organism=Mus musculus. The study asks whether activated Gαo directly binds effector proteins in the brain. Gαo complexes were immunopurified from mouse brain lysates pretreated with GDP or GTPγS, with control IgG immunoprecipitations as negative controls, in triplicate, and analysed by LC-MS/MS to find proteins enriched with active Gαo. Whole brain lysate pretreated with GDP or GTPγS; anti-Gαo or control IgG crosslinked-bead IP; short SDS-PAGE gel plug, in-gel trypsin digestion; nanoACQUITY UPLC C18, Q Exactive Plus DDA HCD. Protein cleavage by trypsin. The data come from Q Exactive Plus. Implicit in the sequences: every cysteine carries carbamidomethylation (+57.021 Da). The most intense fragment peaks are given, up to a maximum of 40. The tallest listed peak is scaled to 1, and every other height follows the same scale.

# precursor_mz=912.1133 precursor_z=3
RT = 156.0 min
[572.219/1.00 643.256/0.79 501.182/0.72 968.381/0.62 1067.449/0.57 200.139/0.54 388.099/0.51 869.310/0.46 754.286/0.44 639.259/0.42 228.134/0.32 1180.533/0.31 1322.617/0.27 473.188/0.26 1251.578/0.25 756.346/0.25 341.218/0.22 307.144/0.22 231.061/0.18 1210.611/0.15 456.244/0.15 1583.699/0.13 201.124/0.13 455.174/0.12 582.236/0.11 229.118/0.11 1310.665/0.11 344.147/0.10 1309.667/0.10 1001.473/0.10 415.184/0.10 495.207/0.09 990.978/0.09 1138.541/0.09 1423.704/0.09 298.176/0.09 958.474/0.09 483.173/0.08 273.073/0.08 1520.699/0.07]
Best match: NLLDIDAPVTVCGDIHGQFFDLM(ox)K
Estimated probability: 0.90
PTMs: oxidation on M23
Calculated mass: 2733.3142 Da
Mass error: +1.4 ppm
Bonds covered: 6 of 23
Protein match: Protein phosphatase 3 catalytic subunit alpha (Ppp3ca, P63328)
Taxon: Mus musculus
Precursor neutral mass: 2733.318 Da
Labelled peaks:
200.139: a2
228.134: b2
341.218: b3
456.244: b4
1001.473: y8
1138.541: y9
1583.699: y13